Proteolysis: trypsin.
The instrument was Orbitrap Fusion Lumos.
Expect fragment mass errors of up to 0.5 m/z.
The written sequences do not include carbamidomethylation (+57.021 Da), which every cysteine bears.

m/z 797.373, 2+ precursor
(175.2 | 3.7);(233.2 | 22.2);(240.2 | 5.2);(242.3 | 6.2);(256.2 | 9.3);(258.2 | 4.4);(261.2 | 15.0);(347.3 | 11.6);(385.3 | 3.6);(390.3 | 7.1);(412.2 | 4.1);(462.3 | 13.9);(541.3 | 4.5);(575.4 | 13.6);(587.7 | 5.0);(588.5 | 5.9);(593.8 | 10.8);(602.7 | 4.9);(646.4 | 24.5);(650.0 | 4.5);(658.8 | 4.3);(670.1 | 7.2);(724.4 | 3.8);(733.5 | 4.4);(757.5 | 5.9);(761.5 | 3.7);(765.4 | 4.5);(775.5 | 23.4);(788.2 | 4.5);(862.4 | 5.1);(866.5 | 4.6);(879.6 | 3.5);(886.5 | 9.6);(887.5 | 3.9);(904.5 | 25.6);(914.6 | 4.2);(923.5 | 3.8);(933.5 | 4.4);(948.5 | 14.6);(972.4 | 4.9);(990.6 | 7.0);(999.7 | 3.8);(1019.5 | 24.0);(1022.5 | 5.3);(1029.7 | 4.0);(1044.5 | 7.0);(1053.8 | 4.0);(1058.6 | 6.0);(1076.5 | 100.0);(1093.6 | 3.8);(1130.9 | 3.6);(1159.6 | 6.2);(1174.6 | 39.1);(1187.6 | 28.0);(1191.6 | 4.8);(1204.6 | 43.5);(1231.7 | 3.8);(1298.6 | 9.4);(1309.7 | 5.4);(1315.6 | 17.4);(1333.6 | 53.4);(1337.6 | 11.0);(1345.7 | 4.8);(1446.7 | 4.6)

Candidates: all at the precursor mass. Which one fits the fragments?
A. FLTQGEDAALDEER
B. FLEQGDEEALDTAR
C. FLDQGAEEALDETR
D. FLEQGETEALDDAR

FLEQGDEEALDTAR, candidate B. Number of matched b and y ions: 6 for A, 16 for B, 5 for C and 10 for D.

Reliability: 0.99
Peaks accounted for:
y10: 1076.5
y12: 1333.6
y11: 1204.6
y11-NH3: 1187.6
y8: 904.5
y6: 646.4
y9 or b9: 1019.5
y7: 775.5
a2: 233.2
y12-H2O: 1315.6
b2: 261.2
b8: 948.5
y4: 462.3
y5 or b5: 575.4
y3: 347.3
y11-H2O²⁺: 593.8
y8-H2O: 886.5
b3: 390.3
y10-H2O: 1058.6
y7-H2O: 757.5
y13: 1446.7
y1: 175.2